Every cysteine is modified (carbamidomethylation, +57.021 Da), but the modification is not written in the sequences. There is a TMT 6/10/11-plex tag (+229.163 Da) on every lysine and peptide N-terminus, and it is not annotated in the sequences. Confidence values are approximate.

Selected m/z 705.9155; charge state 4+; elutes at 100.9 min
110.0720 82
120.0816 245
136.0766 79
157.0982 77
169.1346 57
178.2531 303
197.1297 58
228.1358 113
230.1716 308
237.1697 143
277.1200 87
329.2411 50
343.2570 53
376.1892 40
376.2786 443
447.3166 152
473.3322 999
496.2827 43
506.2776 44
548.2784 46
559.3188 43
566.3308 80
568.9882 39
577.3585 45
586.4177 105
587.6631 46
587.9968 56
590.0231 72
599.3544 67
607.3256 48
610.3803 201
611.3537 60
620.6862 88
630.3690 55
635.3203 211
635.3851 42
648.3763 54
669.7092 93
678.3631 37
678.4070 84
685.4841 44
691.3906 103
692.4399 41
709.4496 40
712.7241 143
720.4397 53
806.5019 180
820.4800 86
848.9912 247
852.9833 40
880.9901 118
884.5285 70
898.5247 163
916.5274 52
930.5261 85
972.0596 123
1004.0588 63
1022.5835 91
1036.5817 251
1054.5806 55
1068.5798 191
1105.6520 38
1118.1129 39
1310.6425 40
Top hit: LRELEKM[Oxidation]EAEGVFEVLPK, probability 0.90
Calculated monoisotopic mass: 2819.6075 Da; Explained intensity: 47%; Bond coverage: 8 of 17; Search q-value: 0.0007; From protein: Small ribosomal subunit protein uS2 (rpsB, B8FRG5); Precursor neutral mass: 2819.633 Da; Residues whose order the peaks leave open: R2-G11
Fragment annotation: 120.0816 is immonium F | 157.0982 is internal-GV | 230.1716 is intact tag | 237.1697 is y2 2+ | 277.1200 is internal-FE | 343.2570 is b1 | 376.1892 is internal-VFE | 376.2786 is y1 | 473.3322 is y2 | 586.4177 is y3 | 587.6631 is b11 3+ | 587.9968 is b11 3+ iso1 | 620.6862 is b12 3+ | 669.7092 is b13 3+ | 685.4841 is y4 | 712.7241 is b14 3+ | 880.9901 is b11 2+ | 930.5261 is b12 2+ | 1004.0588 is b13 2+ | 1068.5798 is b14 2+ | 1118.1129 is b15 2+

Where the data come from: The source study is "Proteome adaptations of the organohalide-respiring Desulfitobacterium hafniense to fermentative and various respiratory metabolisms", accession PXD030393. The sample derives from Desulfitobacterium hafniense DCB-2. Sample details: strain: DCB-2; material: cells; extract: OFF-Gel peptide fraction; fraction: 02. Proteins were digested with trypsin. Acquisition details: instrument Orbitrap Fusion Lumos, fragmentation HCD.